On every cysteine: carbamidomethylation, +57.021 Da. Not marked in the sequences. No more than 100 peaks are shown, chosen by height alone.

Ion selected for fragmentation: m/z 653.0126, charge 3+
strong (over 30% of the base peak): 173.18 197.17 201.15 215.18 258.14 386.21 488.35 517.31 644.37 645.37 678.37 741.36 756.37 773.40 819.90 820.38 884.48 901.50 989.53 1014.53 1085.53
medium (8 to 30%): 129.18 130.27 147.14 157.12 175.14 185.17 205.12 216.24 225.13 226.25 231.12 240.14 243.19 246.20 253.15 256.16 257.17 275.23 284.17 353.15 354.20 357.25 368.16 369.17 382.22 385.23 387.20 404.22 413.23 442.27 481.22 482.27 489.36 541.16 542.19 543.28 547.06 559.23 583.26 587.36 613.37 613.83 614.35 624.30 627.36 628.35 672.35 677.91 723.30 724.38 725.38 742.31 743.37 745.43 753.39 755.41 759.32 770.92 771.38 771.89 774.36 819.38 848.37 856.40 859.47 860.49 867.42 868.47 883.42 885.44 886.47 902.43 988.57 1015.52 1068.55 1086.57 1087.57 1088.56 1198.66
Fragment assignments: y1 at 147.14; a2 at 173.18; b2 at 201.15; y2-H2O at 257.17; y2-NH3 at 258.14; y2 at 275.23; b3-H2O at 284.17; y3-H2O at 386.21; y3 at 404.22; b4-H2O at 413.23; y4 at 517.31; y5-H2O at 627.36; y5 at 645.37; b7-H2O at 741.36; y6-NH3 at 756.37; b7 at 759.32; y6 at 773.40; y6 M+1 at 774.36; y7-H2O at 883.42; y7-NH3 at 884.48; y7-NH3 M+1 at 885.44; y7 at 901.50; y7 M+1 at 902.43; y8 at 1014.53; y8 M+1 at 1015.52; y9 at 1085.53; y9 M+1 at 1086.57; y10 at 1198.66
Match: SITEEQALAIQQQLEQK (confident)
PTMs: none; Molecular formula: C83H141N23O31; Theoretical neutral mass: 1956.0164 Da; Mass error: -0.2 ppm; Share of listed intensity explained: 36%; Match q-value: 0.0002; Taxon: Trichodesmium erythraeum; Observed mass: 1956.016 Da

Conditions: The sample originates from Trichodesmium erythraeum IMS101. Protease: trypsin. Spectrometer: Orbitrap Fusion. Fragment m/z values are accurate only to about 0.5.